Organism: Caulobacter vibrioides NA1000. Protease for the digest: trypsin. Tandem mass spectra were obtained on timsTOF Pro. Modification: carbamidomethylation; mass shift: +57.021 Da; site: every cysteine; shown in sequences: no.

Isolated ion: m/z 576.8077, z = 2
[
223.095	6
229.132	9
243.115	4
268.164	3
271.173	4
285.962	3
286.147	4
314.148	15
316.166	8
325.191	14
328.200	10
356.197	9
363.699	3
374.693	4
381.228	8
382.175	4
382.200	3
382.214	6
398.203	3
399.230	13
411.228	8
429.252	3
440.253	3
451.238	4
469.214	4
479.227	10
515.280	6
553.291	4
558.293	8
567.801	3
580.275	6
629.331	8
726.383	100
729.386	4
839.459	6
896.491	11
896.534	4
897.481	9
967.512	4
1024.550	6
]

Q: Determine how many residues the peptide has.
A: The peptide has 12 residues.

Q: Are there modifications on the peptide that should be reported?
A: No reportable modification.

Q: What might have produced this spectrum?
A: AGGAGIPAFYTK [0.99]

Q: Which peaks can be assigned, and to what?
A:
b5: 314.148
PAF internal: 316.166
y6²⁺: 363.699
AFY internal: 382.175
y3: 411.228
IPAF internal: 429.252
PAFY internal: 479.227
y4: 558.293
parent-H2O²⁺: 567.801
PAFYT internal: 580.275
y5: 629.331
y6: 726.383
y7: 839.459
y8: 896.491
y10: 1024.550

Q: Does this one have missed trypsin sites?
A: None present.

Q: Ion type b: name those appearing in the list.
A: b5.